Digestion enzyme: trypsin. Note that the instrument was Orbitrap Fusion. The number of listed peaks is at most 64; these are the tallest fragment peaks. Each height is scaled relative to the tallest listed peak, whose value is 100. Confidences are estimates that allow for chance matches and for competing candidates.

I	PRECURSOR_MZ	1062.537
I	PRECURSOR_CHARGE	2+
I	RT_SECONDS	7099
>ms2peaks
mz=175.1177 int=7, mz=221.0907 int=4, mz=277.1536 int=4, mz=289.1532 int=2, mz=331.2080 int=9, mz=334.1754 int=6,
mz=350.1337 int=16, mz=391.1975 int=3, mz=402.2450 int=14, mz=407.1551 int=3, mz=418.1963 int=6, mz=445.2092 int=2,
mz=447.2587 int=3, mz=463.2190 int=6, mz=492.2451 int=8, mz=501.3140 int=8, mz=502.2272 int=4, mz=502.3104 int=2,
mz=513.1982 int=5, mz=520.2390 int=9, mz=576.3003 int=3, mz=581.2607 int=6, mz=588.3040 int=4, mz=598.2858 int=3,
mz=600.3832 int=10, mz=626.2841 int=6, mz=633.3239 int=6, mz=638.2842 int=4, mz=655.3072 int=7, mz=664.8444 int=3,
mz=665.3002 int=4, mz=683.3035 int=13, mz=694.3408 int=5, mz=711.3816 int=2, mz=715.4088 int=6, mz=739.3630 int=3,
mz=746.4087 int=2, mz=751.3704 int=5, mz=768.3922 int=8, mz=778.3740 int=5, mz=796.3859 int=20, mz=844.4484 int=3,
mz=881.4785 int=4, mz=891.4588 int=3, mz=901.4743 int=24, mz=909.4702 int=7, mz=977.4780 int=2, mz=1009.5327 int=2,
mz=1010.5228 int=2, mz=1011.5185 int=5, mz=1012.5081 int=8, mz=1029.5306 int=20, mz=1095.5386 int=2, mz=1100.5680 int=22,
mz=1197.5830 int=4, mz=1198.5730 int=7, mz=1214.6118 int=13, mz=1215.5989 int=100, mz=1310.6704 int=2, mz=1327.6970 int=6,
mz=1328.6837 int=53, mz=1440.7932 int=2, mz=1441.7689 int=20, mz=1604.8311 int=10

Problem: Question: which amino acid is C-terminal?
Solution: That is arginine (R).

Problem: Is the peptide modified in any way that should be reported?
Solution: Yes. What should be reported: deamidation on N9.

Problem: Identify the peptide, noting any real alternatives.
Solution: GIYGEYLIN(deam)AQGEDVVAGVR
P(correct): 99%
Other possibilities: -

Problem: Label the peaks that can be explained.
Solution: 175.12: y1, 221.09: int(YG), 277.15: int(IY), 331.21: y3, 334.18: b3, 350.13: int(YGE), 391.20: b4, 402.25: y4, 463.22: int(IYGE), 492.25: a5, 501.31: y5, 502.23: b5-H2O, 513.20: int(YGEY), 520.24: b5, 600.38: y6, 655.31: a6, 664.84: y13++, 683.30: b6, 715.41: y7, 768.39: a7, 778.37: b7-H2O, 796.39: b7, 844.45: y8, 881.48: a8, 891.46: b8-H2O, 901.47: y9, 909.47: b8, 977.48: y18++, 1011.52: y10-H2O, 1012.51: y10-NH3, 1029.53: y10, 1095.54: b10, 1100.57: y11, 1197.58: y12-H2O, 1198.57: y12-NH3, 1215.60: y12, 1310.67: y13-H2O, 1328.68: y13, 1441.77: y14, 1604.83: y15

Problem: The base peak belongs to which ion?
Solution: m/z 1215.5989 is identified as y12, representing the last 12 residues (NAQGEDVVAGVR), charge 1+.